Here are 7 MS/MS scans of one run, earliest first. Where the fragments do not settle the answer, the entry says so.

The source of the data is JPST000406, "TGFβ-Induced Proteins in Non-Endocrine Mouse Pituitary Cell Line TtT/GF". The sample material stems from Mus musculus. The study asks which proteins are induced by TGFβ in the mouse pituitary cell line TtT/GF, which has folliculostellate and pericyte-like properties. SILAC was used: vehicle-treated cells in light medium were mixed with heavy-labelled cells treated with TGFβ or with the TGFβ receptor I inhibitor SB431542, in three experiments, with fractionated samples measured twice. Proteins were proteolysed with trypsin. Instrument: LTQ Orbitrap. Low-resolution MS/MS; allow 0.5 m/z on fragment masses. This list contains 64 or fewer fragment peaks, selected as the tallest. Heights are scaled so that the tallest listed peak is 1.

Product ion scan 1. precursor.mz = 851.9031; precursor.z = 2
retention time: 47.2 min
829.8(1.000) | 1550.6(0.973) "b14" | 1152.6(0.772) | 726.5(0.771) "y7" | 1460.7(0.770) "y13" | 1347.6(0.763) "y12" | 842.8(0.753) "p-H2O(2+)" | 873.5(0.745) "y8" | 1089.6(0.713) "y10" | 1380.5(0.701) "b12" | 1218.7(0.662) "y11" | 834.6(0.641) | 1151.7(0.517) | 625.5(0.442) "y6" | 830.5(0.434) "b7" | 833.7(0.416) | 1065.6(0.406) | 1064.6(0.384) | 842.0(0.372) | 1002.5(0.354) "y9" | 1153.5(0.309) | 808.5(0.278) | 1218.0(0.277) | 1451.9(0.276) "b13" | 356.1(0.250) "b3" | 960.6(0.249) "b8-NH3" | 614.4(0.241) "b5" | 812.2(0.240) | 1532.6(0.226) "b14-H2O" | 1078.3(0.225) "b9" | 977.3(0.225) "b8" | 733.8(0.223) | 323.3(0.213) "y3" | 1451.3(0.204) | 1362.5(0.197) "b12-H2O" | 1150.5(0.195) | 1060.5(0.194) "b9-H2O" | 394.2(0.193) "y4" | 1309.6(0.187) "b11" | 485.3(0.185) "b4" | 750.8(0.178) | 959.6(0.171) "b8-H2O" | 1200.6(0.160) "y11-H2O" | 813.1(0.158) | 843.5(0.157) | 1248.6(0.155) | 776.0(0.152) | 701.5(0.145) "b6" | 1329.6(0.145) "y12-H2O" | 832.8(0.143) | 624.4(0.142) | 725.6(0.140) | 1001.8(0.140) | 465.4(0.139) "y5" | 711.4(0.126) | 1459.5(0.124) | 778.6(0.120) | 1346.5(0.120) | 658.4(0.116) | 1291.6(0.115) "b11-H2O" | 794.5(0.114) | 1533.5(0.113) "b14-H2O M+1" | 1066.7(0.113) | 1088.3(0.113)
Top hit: NQLEESEFTC(cam)AAAVK(+6)
Conf.: 0.99
Lower-ranked matches: none
Modified residues: carbamidomethylation on C10 and a heavy SILAC label on K15 | Bond coverage: 13 of 14 | Protein's organism: Mus musculus

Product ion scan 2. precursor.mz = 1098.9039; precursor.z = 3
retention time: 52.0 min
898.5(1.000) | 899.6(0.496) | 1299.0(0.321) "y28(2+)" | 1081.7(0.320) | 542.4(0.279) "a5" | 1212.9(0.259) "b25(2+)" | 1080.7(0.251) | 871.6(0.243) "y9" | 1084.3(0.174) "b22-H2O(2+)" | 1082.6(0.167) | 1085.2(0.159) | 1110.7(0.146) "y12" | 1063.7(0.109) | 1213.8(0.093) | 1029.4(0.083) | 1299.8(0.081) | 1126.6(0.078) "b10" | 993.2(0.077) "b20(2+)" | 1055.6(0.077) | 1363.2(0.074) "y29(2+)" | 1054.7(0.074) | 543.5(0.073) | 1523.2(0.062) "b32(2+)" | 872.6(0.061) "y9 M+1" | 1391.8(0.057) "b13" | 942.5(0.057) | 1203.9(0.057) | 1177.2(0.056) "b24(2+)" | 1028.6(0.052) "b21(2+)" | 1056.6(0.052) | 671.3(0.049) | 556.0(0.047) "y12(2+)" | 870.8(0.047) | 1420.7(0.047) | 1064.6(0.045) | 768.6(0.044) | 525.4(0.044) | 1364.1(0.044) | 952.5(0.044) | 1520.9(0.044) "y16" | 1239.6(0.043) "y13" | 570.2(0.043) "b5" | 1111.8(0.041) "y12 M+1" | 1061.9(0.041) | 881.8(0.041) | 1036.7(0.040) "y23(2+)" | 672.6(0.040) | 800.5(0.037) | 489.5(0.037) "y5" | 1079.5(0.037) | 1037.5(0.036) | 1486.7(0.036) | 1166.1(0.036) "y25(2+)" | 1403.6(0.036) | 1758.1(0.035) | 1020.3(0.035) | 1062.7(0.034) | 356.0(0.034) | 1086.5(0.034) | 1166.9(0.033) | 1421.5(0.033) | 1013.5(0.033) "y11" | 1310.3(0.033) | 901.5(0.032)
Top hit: LPEDDEPPAR(+6)PPAPAGASPLAEPAAPPSTPAAPK(+6)
Conf.: 0.90
Lower-ranked matches: none
Modified residues: a heavy SILAC label on R10 and a heavy SILAC label on K34 | Bond coverage: 15 of 33 | Protein's organism: Mus musculus

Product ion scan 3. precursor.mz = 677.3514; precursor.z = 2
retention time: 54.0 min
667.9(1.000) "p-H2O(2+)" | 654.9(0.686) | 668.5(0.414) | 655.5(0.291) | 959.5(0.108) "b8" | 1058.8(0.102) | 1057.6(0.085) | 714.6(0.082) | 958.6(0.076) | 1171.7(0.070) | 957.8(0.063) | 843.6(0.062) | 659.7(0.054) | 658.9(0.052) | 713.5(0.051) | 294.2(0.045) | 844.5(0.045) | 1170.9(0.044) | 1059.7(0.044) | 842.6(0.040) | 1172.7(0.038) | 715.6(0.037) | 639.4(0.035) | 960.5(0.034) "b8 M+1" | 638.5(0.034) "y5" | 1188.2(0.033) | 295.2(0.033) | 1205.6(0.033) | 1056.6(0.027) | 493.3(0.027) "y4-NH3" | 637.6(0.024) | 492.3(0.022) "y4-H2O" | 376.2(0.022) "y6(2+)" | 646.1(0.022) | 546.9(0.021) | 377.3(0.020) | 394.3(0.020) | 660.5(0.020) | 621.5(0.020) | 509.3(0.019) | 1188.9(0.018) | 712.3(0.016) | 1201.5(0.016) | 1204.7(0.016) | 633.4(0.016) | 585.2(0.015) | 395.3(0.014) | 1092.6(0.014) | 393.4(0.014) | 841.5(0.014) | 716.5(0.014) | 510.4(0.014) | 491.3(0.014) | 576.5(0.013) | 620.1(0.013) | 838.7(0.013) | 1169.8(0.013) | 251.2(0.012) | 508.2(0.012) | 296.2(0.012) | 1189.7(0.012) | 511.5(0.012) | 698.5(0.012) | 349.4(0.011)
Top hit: M(ox)LNDILQDLEK(+6)
Conf.: 0.55
Lower-ranked matches: anything else 0.45

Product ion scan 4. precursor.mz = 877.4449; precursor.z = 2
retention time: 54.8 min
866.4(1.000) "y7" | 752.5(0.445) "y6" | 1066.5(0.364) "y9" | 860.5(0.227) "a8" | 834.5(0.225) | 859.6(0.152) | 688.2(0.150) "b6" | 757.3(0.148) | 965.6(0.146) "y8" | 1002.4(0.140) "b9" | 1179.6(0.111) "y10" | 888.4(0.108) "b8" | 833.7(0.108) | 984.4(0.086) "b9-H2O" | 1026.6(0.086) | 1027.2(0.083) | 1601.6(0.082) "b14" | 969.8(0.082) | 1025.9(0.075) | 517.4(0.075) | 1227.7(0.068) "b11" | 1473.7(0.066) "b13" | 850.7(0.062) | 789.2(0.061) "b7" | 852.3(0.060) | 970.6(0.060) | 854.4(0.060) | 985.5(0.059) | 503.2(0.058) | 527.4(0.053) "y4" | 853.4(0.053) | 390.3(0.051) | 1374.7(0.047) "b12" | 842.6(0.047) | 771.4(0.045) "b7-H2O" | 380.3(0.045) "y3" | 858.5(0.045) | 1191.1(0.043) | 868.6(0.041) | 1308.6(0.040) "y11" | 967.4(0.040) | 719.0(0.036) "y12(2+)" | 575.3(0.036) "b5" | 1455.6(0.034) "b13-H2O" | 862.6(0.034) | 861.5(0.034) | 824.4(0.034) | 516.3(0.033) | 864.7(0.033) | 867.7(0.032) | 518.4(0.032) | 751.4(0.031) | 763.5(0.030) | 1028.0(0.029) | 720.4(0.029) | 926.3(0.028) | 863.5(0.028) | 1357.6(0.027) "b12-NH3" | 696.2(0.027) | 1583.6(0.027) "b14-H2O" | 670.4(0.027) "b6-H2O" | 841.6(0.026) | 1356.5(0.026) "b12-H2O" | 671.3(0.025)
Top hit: AMDQEITVNPQFVQK(+6)
Conf.: 0.99
Lower-ranked matches: none
Modified residues: a heavy SILAC label on K15 | Bond coverage: 11 of 14 | Protein's organism: Mus musculus

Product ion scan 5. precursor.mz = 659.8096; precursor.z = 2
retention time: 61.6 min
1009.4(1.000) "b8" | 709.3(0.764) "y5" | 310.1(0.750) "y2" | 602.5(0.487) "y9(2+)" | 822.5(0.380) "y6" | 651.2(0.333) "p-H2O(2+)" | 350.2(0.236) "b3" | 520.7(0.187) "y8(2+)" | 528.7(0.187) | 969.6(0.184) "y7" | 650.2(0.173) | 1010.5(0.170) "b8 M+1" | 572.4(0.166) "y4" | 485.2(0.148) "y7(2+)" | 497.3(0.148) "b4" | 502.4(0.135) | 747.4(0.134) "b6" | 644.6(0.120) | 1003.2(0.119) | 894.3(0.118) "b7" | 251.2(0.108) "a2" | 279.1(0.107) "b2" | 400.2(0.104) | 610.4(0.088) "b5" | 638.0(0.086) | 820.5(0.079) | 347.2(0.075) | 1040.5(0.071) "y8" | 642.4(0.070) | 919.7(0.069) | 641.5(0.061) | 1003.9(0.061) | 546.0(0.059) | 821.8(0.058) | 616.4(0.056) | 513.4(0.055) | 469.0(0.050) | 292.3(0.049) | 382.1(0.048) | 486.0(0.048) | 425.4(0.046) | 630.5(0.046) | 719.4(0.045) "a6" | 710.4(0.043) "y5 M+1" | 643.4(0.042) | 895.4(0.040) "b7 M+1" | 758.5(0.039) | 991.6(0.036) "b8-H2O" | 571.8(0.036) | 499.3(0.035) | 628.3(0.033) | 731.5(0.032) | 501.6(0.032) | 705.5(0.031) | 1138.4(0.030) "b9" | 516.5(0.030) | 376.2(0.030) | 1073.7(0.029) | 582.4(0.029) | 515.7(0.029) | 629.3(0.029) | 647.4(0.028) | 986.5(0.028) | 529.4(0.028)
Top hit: DYAFIHFDER(+6)
Conf.: 0.99
Lower-ranked matches: none
Modified residues: a heavy SILAC label on R10 | Bond coverage: 9 of 9 | Protein's organism: Mus musculus

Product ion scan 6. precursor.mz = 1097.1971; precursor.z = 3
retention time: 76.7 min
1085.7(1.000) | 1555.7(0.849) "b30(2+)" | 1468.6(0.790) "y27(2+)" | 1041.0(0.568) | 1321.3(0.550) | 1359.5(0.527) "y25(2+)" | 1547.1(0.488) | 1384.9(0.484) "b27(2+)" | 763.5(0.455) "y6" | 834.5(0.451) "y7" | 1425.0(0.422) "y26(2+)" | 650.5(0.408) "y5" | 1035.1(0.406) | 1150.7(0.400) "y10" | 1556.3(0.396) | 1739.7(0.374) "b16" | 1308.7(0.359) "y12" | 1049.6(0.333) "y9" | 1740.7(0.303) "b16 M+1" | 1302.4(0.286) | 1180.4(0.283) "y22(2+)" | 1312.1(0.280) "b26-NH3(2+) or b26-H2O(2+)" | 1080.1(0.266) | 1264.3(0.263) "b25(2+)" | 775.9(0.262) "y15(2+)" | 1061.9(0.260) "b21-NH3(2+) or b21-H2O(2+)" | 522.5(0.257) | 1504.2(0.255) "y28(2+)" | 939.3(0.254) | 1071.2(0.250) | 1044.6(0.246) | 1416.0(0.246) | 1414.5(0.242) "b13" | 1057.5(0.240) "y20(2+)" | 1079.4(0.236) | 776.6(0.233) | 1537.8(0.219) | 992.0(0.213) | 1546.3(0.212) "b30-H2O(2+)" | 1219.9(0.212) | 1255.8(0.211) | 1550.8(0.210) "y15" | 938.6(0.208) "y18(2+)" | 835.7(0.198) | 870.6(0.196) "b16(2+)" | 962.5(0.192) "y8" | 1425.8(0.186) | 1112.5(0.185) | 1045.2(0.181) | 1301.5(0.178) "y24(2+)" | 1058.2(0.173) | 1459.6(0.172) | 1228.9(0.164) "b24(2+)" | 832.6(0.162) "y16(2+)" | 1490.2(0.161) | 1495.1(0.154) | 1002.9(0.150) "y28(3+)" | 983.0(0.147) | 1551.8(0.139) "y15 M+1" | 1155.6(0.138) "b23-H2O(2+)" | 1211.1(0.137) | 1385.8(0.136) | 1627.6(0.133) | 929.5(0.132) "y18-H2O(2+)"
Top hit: AVLASMDNENMHTPDIGGQGTTSQAIQDIIR(+6)
Conf.: 0.99
Lower-ranked matches: none
Modified residues: a heavy SILAC label on R31 | Bond coverage: 19 of 30 | Protein's organism: Mus musculus

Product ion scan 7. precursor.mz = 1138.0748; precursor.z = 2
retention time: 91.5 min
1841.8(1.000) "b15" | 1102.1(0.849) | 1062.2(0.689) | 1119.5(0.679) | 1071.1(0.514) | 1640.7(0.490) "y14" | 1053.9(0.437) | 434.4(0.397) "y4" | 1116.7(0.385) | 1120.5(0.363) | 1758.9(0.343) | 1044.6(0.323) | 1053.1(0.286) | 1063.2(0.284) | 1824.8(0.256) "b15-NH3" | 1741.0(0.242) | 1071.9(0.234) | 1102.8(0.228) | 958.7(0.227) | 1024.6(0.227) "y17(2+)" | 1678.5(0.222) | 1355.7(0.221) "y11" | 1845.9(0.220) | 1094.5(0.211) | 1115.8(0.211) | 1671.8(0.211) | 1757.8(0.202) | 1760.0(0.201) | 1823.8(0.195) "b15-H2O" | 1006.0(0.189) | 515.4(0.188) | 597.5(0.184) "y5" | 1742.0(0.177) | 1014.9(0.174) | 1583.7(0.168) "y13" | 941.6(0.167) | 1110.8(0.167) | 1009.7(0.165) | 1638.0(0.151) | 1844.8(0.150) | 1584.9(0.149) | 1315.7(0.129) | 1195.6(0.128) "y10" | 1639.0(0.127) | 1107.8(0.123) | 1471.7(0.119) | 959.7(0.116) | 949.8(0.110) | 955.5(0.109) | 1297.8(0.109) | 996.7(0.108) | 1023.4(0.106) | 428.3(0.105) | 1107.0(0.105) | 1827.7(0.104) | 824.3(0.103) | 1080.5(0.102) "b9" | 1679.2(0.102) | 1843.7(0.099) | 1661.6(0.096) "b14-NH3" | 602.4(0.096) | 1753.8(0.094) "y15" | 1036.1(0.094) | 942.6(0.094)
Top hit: VQFFIGDLC(cam)NQQDLYPALK(+6)
Conf.: 0.90
Lower-ranked matches: none
Modified residues: carbamidomethylation on C9 and a heavy SILAC label on K19 | Bond coverage: 8 of 18 | Protein's organism: Mus musculus